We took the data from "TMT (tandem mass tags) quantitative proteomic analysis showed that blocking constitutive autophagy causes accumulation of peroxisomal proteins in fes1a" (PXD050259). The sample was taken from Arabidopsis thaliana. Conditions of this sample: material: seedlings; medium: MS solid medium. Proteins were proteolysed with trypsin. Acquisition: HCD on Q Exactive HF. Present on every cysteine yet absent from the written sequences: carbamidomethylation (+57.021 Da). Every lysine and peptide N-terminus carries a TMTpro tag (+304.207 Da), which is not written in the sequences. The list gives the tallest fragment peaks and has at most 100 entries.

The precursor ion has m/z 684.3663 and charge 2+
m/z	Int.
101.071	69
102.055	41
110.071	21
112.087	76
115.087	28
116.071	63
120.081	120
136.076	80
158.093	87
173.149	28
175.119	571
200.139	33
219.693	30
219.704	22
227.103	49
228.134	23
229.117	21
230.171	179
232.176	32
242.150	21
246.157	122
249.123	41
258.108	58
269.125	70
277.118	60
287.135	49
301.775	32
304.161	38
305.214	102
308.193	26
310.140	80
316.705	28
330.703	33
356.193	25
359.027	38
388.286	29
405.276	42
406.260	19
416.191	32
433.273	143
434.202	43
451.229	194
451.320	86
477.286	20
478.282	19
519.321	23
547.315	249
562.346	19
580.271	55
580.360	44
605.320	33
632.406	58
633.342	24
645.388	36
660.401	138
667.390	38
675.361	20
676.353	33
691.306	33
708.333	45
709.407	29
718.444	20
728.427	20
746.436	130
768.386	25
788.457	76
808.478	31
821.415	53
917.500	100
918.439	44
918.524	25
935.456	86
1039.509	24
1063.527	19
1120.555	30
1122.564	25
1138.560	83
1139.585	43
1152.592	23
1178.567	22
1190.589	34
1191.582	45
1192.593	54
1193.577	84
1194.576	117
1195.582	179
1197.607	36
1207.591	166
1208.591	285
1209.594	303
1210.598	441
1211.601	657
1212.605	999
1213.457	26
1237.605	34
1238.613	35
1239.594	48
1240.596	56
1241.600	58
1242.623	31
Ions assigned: 175.119 [y1 +R] | 304.161 [y2 +E] | 451.229 [y3 +F] | 580.271 [y4 +E] | 708.333 [y5 +Q] | 821.415 [y6 +I] | 935.456 [y7 +N] | 433.273 [b1 +Q] | 547.315 [b2 +N] | 660.401 [b3 +I] | 788.457 [b4 +Q] | 917.500 [b5 +E] | 158.093 [y1-NH3] | 287.135 [y2-NH3] | 434.202 [y3-NH3] | 691.306 [y5-NH3] | 918.439 [y7-NH3] | 405.276 [a1] | 519.321 [a2] | 632.406 [a3] | 675.361 [prec-H2O++] | 356.193 [internal NIQ] | 101.071 [imm Q] | 102.055 [imm E] | 112.087 [imm R-NH3] | 120.081 [imm F] | 305.214 [tag ion]
Sequence: QNIQEFER - 99%
Modifications: only the fixed ones; Chemical formula: C53[13C]7H95N15[15N]2O19; Theoretical neutral mass: 1366.7166 Da; Precursor mass error: +1.1 ppm; Matched intensity: 30%; Cleavages seen: 7 of 7